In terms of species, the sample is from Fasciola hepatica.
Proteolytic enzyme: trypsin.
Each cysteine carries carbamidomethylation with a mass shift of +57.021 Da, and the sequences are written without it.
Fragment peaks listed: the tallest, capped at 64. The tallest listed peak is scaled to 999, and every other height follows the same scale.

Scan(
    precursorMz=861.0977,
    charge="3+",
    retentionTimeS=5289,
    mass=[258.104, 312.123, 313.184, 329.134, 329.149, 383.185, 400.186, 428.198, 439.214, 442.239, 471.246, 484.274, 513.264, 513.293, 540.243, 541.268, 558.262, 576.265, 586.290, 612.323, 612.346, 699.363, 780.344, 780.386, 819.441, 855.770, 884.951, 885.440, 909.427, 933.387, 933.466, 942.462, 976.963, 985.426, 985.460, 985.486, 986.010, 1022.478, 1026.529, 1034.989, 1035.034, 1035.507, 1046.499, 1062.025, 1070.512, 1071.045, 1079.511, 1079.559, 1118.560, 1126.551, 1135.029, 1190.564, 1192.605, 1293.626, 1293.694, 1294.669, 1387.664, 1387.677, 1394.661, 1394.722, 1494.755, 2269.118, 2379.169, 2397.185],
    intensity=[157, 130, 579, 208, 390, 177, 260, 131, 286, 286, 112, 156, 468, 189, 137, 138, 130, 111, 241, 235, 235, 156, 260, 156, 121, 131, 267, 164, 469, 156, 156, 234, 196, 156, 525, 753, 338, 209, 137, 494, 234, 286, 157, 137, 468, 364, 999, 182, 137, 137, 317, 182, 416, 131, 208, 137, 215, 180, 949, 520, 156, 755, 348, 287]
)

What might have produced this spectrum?
  IAQEAVSNSSTVTTLGLEGHFYEK [confident, 99%]

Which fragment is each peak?
y_9 (1079.511); y_21 (2269.118); y_18++ (985.486); b_3 (313.184); y_12 (1394.722); y_7 (909.427); b_5 (513.264); y_20++ (1070.512); y_10 (1192.605); AQE internal (329.149); y_22-H2O (2379.169); y_22 (2397.185); y_3 (439.214); y_16++ (884.951); AQEA internal (400.186); y_4 (586.290); b_6 (612.346); y_8 (1022.478); y_18-NH3++ (976.963); y_22-NH3++ (1190.564); b_7 (699.363); y_17-NH3++ (933.466); y_20-NH3++ (1062.025); y_21-NH3++ (1126.551); y_11 (1293.626)

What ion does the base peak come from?
The ion observed at m/z 1079.511 is y_9. It represents the last 9 residues (GLEGHFYEK), charge 1+.

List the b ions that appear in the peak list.
b3, b5, b6 and b7.

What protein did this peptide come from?
ATP binding cassette subfamily B MDR TAP (D915_006539, A0A4E0RA79), residues 879 to 902.

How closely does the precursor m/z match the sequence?
That is an error of +0.2 ppm, since the calculated m/z is 861.0975.